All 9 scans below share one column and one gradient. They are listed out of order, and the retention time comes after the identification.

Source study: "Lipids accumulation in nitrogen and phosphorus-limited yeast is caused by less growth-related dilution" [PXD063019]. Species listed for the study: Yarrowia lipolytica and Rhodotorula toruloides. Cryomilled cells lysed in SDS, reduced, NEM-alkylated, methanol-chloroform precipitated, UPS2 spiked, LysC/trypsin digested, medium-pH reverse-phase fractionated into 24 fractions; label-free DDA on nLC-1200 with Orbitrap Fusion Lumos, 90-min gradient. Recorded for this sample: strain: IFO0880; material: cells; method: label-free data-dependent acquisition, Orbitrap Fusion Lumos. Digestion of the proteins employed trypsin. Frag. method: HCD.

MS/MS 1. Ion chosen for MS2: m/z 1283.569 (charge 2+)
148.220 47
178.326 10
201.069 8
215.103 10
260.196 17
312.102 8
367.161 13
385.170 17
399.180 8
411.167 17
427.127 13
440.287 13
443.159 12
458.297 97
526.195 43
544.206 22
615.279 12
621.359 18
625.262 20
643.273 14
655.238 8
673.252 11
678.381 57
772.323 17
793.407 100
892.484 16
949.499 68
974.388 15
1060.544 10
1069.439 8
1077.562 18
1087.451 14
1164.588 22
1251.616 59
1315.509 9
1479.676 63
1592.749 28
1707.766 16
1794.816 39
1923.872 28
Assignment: VDC(nem)TVESDLC(nem)SSQGVN(deam)GYPTLK 99%
Fragment assignments: 793.407 (y7), 458.297 (y4), 949.499 (y9), 1479.676 (y13), 1251.616 (y12), 678.381 (y6), 526.195 (b4-H2O), 1794.816 (y16), 1923.872 (y17), 1592.749 (y14), 1164.588 (y11), 544.206 (b4), 625.262 (b5-H2O), 621.359 (y5), 1077.562 (y10), 772.323 (b6), 260.196 (y2), 1707.766 (y15), 892.484 (y8), 974.388 (b8), 643.273 (b5), 1087.451 (b9), 440.287 (y4-H2O), 615.279 (a5), 443.159 (b3), 215.103 (b2), 1315.509 (b10), 1069.439 (b9-H2O)
Retention time: 77.0 min

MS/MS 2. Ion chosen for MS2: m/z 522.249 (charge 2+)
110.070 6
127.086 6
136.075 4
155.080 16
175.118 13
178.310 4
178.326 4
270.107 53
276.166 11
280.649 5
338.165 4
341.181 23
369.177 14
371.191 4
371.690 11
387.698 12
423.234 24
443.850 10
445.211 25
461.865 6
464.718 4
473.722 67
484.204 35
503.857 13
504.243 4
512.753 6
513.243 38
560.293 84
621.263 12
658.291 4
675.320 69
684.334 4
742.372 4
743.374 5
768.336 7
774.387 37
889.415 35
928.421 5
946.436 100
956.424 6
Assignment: PGDVDHFTR 99%
Fragment assignments: 946.436 (y8), 560.293 (y4), 675.320 (y5), 473.722 (y8 2+), 270.107 (b3), 513.243 (parent-H2O 2+), 774.387 (y6), 889.415 (y7), 484.204 (b5), 445.211 (y7 2+), 423.234 (y3), 341.181 (a4), 155.080 (b2), 369.177 (b4), 175.118 (y1), 621.263 (b6), 387.698 (y6 2+), 276.166 (y2), 768.336 (b7), 110.070 (imm(H)), 127.086 (a2), 928.421 (y8-H2O), 280.649 (y4 2+), 338.165 (y5 2+), 464.718 (y8-H2O 2+), 658.291 (y5-NH3)
Retention time: 22.6 min

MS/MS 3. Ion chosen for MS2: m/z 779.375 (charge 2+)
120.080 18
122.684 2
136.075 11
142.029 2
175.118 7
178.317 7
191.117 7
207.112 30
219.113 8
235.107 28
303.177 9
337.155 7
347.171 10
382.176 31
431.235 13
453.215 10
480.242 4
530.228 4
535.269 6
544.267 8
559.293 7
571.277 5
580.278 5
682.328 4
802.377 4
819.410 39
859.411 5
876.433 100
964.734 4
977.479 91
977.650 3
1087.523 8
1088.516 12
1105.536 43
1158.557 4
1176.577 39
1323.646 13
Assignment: AYFAQTGPYQQGAR 99%
Fragment assignments: 876.433 (y8), 977.479 (y9), 1105.536 (y10), 1176.577 (y11), 819.410 (y7), 382.176 (b3), 207.112 (a2), 235.107 (b2), 120.080 (imm(F)), 431.235 (y4), 1323.646 (y12), 1088.516 (y10-NH3), 136.075 (imm(Y)), 453.215 (b4), 347.171 (FAQ internal), 303.177 (y3), 1087.523 (y10-H2O), 219.113 (FA internal), 544.267 (y10-H2O 2+), 191.117 (FA-CO internal), 559.293 (y5), 175.118 (y1), 580.278 (y11-NH3 2+), 859.411 (y8-NH3), 1158.557 (y11-H2O), 802.377 (y7-NH3), 480.242 (y9-H2O 2+)
Retention time: 39.1 min

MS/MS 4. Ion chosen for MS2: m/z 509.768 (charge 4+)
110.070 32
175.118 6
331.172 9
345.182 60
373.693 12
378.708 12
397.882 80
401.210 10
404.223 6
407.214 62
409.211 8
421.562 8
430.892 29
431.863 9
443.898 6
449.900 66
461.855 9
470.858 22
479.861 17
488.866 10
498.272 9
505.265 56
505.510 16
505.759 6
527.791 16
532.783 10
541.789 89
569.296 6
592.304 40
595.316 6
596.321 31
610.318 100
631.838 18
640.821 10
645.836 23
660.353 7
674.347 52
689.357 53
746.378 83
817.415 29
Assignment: SSRPTARPAASHAGPSTQTR 90%
Fragment assignments: 610.318 (b12 2+), 541.789 (b11 2+), 746.378 (y7), 449.900 (b14 3+), 407.214 (b12 3+), 345.182 (y6 2+), 689.357 (y6), 674.347 (b14 2+), 592.304 (y5), 110.070 (imm(H)), 430.892 (b13 3+), 817.415 (y8), 645.836 (b13 2+), 505.510 (parent-NH3 4+), 378.708 (b7 2+), 373.693 (y7 2+), 640.821 (y13 2+), 532.783 (b11-H2O 2+), 331.172 (b3), 498.272 (b10 2+), 409.211 (y8 2+), 404.223 (y3), 175.118 (y1), 569.296 (y17 3+), 505.759 (parent-NH3 4+ M+1)
Retention time: 12.2 min

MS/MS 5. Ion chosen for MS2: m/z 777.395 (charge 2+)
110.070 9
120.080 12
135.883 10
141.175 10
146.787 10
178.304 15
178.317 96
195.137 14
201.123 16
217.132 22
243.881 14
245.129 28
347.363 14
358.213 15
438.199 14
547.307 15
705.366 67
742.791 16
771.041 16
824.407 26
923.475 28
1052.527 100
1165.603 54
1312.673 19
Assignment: GSPFIEVNYLGETK 99%
Fragment assignments: 1052.527 (y9), 705.366 (y12 2+), 1165.603 (y10), 245.129 (PF internal), 923.475 (y8), 824.407 (y7), 217.132 (PF-CO internal), 1312.673 (y11), 547.307 (y5), 358.213 (PFI internal), 120.080 (imm(F))
Retention time: 68.7 min

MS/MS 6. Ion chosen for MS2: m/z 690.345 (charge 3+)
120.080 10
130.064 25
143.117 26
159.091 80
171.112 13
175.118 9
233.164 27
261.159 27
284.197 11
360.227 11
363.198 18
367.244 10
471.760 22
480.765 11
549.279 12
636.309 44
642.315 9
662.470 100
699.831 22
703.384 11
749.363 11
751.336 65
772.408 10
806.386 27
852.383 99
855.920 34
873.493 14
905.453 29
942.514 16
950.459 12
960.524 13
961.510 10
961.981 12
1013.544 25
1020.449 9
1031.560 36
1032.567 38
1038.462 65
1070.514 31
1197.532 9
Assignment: AVLLHGGPQSAWTDSWSTR 99%
Fragment assignments: 852.383 (y7), 159.091 (imm(W)), 1038.462 (y8), 751.336 (y6), 636.309 (y5), 1032.567 (b11 M+1), 1031.560 (b11), 143.117 (a2), 1013.544 (b11-H2O), 471.760 (b10-H2O 2+), 363.198 (y3), 942.514 (b10-H2O), 873.493 (b9), 171.112 (b2), 960.524 (b10), 549.279 (y4), 284.197 (b3), 480.765 (b10 2+), 1020.449 (y8-H2O), 175.118 (y1)
Retention time: 61.3 min

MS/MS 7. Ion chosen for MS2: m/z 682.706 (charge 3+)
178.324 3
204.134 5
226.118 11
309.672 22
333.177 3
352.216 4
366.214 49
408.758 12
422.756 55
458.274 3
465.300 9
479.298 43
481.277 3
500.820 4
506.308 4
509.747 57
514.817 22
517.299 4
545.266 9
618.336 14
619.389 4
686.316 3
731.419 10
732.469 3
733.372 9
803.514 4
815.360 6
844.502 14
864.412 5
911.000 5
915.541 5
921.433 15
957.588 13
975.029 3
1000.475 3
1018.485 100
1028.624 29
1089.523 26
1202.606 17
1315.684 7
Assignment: PQLAAHLLLAPGMSEALEGK 99%
Fragment assignments: 1018.485 (y10), 509.747 (y10 2+), 422.756 (b8 2+), 366.214 (b7 2+), 479.298 (b9 2+), 1028.624 (b10), 1089.523 (y11), 514.817 (b10 2+), 309.672 (b6 2+), 1202.606 (y12), 921.433 (y9), 844.502 (b8), 618.336 (b6), 957.588 (b9), 226.118 (b2), 731.419 (b7), 545.266 (y11 2+), 733.372 (y7), 1315.684 (y13), 864.412 (y8), 911.000 (y18 2+), 204.134 (y2), 517.299 (y5), 506.308 (b10-NH3 2+), 1000.475 (y10-H2O), 975.029 (y19 2+), 481.277 (b5), 333.177 (y3)
Retention time: 76.3 min

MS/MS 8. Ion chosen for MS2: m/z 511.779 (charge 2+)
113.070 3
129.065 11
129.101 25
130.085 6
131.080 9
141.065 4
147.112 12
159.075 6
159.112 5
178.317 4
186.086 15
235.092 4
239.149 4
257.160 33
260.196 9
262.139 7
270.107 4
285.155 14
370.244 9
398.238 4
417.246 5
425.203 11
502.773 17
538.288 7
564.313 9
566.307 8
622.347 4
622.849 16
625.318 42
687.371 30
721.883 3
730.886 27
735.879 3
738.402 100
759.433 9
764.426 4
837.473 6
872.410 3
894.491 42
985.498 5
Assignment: GAGVLSLYDK 99%
Fragment assignments: 738.402 (y6), 625.318 (y5), 894.491 (y8), 257.160 (a4), 129.101 (y1-H2O), 502.773 (parent-H2O 2+), 186.086 (b3), 285.155 (b4), 147.112 (y1), 129.065 (b2), 425.203 (y3), 370.244 (a5), 538.288 (y4), 262.139 (y2), 837.473 (y7), 130.085 (y1-NH3), 398.238 (b5)
Retention time: 52.1 min

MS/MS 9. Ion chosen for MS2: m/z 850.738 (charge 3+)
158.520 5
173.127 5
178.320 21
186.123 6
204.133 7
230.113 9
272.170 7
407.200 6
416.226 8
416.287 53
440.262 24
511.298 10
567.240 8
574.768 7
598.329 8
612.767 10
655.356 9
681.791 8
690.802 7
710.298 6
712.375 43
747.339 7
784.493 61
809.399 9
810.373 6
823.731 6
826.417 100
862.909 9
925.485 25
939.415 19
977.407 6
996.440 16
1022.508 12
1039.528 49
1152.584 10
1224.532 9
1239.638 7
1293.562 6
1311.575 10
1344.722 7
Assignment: TQN(deam)GHTGLEGPMSSLNVNGGSAPAPR 90%
Fragment assignments: 826.417 (y9), 1039.528 (y11), 712.375 (y8), 925.485 (y10), 440.262 (y4), 939.415 (b9), 996.440 (b10), 1022.508 (y11-NH3), 612.767 (b12 2+), 511.298 (y5), 1311.575 (b13), 230.113 (b2), 1224.532 (b12), 862.909 (b17 2+), 809.399 (y9-NH3), 655.356 (y7), 598.329 (y6), 747.339 (b15-H2O 2+), 1239.638 (y13), 690.802 (b14-H2O 2+), 272.170 (y2), 1293.562 (b13-H2O), 810.373 (b8)
Retention time: 55.1 min